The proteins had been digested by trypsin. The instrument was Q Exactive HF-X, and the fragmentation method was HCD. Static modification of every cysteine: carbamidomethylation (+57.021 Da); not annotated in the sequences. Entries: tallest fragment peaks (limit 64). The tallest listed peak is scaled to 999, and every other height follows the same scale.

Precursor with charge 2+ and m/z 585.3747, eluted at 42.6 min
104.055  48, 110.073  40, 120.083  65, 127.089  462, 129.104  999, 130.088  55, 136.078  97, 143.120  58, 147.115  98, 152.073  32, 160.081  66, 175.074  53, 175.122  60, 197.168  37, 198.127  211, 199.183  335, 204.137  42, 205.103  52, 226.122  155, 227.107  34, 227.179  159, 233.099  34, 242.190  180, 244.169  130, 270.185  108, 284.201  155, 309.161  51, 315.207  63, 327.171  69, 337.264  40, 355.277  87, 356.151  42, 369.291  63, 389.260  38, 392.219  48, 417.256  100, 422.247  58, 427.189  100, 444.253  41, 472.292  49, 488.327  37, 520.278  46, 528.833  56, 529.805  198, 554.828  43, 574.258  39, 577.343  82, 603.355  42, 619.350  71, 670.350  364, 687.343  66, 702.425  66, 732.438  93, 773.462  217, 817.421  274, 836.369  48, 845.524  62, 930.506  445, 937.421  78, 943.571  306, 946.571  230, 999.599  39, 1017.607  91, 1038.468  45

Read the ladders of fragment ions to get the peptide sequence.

The precursor at m/z 585.3747 with charge 2+ has a neutral mass of 1168.735 Da.

Here is the y series, read from the C-terminus and starting from water plus a proton (19.018):
y1 147.115: +128.097 = K
y(n) 488.327: +341.212 = a gap of unknown composition
y(n) 603.355: +115.028 = D
y(n) 702.425: +99.070 = V
y(n) 773.462: +71.037 = A
y(n) 943.571: +170.109 = perhaps A + V, or G + L/I (order unknown)
Beyond the last y ion, up to the whole peptide (MH+): 226.17 = a mass that would fit L/I + L/I

b series, read from the N-terminus, beginning at a proton (1.007):
b2 227.179: +226.172 = a mass that would fit L/I + L/I
b3 284.201: +57.022 = G

b 284.201 plus y 773.462 differs from the neutral mass plus two protons by 113.09 = L/I

Result: (226.172 Da)GLAVD(341.212 Da)K, incomplete where a mass is shown. L is written for L/I.

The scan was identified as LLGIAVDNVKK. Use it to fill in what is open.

226.172 = LL (calculated 226.168)
341.212 = NVK (calculated 341.206)
The whole peptide comes to 1168.718 Da, against 1168.735 measured.

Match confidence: very strong
What each peak is: 129.10 -> y1-H2O+ | 130.09 -> y1-NH3+ | 147.12 -> y1+ | 199.18 -> a2+ | 227.18 -> b2+ | 284.20 -> b3+ | 472.29 -> y9++ | 488.33 -> y4+ | 528.83 -> y10++ | 603.36 -> y5+ | 702.43 -> y6+ | 773.46 -> y7+ | 943.57 -> y9+
Further peaks fit a co-eluting peptide: IKLFPEEAPK, 2+, precursor 586.35. Ions: 242.19 -> b2+ | 244.17 -> y2+ | 315.21 -> y3+ | 355.28 -> b3+ | 444.25 -> y4+ | 670.35 -> y6+ | 817.42 -> y7+ | 930.51 -> y8+